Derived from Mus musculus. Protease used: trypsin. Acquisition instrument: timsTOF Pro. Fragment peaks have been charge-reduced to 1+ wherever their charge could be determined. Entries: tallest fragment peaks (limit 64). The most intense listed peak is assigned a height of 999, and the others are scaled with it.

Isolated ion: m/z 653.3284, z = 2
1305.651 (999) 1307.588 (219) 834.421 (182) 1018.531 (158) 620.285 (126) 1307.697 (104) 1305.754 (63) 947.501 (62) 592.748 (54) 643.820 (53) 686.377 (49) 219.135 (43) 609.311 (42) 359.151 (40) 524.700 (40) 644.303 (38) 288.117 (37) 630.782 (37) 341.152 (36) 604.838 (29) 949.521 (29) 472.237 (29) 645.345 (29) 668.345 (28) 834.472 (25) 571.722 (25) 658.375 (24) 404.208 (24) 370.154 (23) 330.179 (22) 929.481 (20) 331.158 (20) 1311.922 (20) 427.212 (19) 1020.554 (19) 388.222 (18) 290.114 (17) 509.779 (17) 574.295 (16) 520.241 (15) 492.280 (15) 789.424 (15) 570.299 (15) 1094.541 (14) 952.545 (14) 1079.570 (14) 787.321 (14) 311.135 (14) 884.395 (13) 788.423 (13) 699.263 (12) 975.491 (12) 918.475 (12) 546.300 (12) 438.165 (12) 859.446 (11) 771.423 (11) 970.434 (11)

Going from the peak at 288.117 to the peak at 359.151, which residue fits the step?
The spacing of 71.034 matches alanine (A), whose residue mass is 71.037.

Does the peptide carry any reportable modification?
Yes. Modification(s): hydroxyisobutyrylation on K6.

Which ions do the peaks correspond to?
620.285 y5; 834.421 y6 +K[hydroxyisobutyryl]; 947.501 y7 +L; 1018.531 y8 +A; 509.779 y8 2+; 574.295 y9 2+ +E; 288.117 b3 +TGE; 359.151 b4 +A; 472.237 b5 +L; 686.377 b6 +K[hydroxyisobutyryl]; 929.481 y7-H2O; 341.152 b4-H2O; 331.158 a4; 658.375 a6; 1305.651 p

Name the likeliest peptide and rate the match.
TGEALK[hydroxyisobutyryl]TEENK - 90%